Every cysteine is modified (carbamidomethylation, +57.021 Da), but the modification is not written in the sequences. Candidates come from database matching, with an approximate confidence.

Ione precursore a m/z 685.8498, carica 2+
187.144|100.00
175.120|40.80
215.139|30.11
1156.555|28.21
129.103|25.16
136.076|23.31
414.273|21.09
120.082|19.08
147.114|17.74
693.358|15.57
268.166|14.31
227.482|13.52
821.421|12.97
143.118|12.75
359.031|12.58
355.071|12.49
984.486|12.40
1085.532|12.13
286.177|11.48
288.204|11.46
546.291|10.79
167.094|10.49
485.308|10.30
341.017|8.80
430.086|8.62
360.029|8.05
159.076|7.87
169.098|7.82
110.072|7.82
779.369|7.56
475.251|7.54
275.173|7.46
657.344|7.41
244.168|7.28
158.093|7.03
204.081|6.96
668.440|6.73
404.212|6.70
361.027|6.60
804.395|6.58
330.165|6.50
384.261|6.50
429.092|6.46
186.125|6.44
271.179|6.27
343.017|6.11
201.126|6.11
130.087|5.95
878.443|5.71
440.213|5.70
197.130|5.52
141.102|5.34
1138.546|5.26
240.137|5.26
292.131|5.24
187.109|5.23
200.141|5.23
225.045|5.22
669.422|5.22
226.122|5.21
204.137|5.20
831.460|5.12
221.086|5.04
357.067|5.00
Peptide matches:
1) TIATYQFAAEGAK (prob. 99%)
Modified residues: none
Elemental formula: C62H95N15O20
Calculated mass: 1369.6878 Da
Error: -2.0 ppm
Order taken from the database: T1-I2, G11-A12
Peak labels:
| m/z | ion |
|---|---|
| 147.114 | y1 +K |
| 275.173 | y3 +GA |
| 404.212 | y4 +E |
| 475.251 | y5 +A |
| 546.291 | y6 +A |
| 693.358 | y7 +F |
| 821.421 | y8 +Q |
| 984.486 | y9 +Y |
| 1085.532 | y10 +T |
| 1156.555 | y11 +A |
| 215.139 | b2 +TI |
| 286.177 | b3 +A |
| 129.103 | y1-H2O |
| 130.087 | y1-NH3 |
| 200.141 | y2-H2O |
| 201.126 | y2-NH3 |
| 804.395 | y8-NH3 |
| 1138.546 | y11-H2O |
| 197.130 | b2-H2O |
| 268.166 | b3-H2O |
| 878.443 | b8-H2O |
| 187.144 | a2 |
| 292.131 | int. YQ |
| 120.082 | imm. F |
| 136.076 | imm. Y |

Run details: Peptides were produced with trypsin as the protease. Recorded with HCD fragmentation (instrument: Q Exactive HF).